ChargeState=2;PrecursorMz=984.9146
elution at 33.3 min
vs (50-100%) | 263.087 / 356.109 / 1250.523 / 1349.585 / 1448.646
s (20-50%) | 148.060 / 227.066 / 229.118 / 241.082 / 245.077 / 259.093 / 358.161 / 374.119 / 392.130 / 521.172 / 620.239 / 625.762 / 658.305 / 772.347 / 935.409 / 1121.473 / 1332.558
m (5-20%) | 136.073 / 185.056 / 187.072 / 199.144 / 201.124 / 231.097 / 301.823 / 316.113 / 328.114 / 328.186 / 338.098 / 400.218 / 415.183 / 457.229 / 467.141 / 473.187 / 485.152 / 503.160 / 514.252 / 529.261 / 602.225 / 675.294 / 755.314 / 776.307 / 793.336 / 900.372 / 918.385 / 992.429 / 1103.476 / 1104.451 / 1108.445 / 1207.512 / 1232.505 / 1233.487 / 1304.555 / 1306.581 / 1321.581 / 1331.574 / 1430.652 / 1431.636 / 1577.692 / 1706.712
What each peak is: 1349.585 -> b12, 1250.523 -> b11, 263.087 -> y2, 1448.646 -> b13, 148.060 -> y1, 229.118 -> internal-EV, 935.409 -> b8, 245.077 -> y2-H2O, 374.119 -> y3-H2O, 1121.473 -> b10, 241.082 -> internal-EE-H2O, 625.762 -> b11++, 259.093 -> internal-EE, 358.161 -> internal-EEV, 658.305 -> b6, 1332.558 -> b12-NH3, 521.172 -> y4, 392.130 -> y3, 772.347 -> b7, 620.239 -> y5, 473.187 -> internal-VEED, 918.385 -> b8-NH3, 1577.692 -> b14, 1331.574 -> b12-H2O, 503.160 -> y4-H2O, 201.124 -> internal-EV-CO, 1431.636 -> b13-NH3, 529.261 -> b5, 1233.487 -> b11-NH3, 415.183 -> internal-GEEV, 316.113 -> internal-GEE, 992.429 -> b9, 1321.581 -> a12, 675.294 -> b12++, 400.218 -> b4, 1430.652 -> b13-H2O, 1232.505 -> b11-H2O, 1104.451 -> b10-NH3, 231.097 -> internal-EE-CO, 187.072 -> internal-GE, 755.314 -> b7-NH3, 199.144 -> internal-VV, 602.225 -> y5-H2O, 328.186 -> internal-EVV, 457.229 -> internal-EEVV
Top hit: AAKEEENYGEEVVEEDE, probability 0.99
Elemental formula: C81H121N19O38; Calculated mass: 1967.8120 Da; Mass error: +1.3 ppm; Intensity explained: 84%; Bond coverage: 13 of 16; Stretches of unproven order: A1-E4

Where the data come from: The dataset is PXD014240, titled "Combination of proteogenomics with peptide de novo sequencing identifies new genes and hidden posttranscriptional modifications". In terms of species, the sample is from Sordaria macrospora. Sample conditions: strain: R19027 (wild type); genotype: wild type; genome: PRJNA391581; material: mycelium; time: 7 days; medium: BMM liquid medium; method: trypsin digestion, pH 8. Digestion was done with trypsin.